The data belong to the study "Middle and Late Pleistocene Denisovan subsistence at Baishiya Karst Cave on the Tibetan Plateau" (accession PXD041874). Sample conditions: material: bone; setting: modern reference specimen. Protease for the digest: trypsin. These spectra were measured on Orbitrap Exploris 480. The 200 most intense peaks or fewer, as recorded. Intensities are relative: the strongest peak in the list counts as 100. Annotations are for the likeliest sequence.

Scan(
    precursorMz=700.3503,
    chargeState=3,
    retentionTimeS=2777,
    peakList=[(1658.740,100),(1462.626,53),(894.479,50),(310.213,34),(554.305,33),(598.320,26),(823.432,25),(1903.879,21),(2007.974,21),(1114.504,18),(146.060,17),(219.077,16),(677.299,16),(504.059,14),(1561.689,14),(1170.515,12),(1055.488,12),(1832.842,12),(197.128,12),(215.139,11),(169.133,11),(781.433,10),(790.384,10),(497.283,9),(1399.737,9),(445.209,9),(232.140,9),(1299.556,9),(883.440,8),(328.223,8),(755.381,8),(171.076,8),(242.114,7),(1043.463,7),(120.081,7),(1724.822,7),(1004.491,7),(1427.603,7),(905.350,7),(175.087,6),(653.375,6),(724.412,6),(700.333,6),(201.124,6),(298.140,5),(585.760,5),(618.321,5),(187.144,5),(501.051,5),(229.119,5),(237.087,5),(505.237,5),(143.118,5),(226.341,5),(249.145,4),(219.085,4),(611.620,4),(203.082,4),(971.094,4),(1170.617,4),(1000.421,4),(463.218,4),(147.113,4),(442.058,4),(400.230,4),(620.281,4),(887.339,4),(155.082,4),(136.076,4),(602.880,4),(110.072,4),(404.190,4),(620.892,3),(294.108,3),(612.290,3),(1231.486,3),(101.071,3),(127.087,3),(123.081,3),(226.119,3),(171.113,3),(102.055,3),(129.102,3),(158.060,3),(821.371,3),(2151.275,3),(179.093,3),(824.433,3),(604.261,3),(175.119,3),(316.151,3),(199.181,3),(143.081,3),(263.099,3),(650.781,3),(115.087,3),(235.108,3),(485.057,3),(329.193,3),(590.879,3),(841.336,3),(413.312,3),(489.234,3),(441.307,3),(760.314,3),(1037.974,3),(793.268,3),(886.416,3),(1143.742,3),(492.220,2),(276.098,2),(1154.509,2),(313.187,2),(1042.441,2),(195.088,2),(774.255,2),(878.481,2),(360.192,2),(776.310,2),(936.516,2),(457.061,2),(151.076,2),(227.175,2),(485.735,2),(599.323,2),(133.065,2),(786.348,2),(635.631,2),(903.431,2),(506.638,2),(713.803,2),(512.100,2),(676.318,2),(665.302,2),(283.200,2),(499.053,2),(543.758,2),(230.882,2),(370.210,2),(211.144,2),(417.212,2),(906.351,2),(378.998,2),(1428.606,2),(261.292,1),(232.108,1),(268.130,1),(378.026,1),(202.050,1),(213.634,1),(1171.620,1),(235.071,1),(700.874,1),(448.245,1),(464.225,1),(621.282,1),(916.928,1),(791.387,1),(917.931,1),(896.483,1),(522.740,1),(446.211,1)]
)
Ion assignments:
* 175.119 = y1 +R
* 232.140 = y2 +G
* 404.190 = y4 +GN(+0.98)
* 505.237 = y5 +T
* 618.321 = y6 +L
* 755.381 = y7 +H
* 883.440 = y9 +GA
* 1055.488 = y11 +GD
* 1170.515 = y12 +D
* 585.760 = y12(2+)
* 1299.556 = y13 +E
* 1462.626 = y14 +Y
* 215.139 = b2 +IT
* 197.128 = b2-H2O
* 187.144 = a2
* 102.055 = immonium E
* 110.072 = immonium H
* 136.076 = immonium Y
Proposed peptides:
#1 ITVIPIYEDGDGAHLTGN(+0.98)GR (likely, 75%)
#2 ITIVPIYEDGDGAHLTGN(+0.98)GR (unlikely, 20%)
The order of two neighbouring residues is in doubt.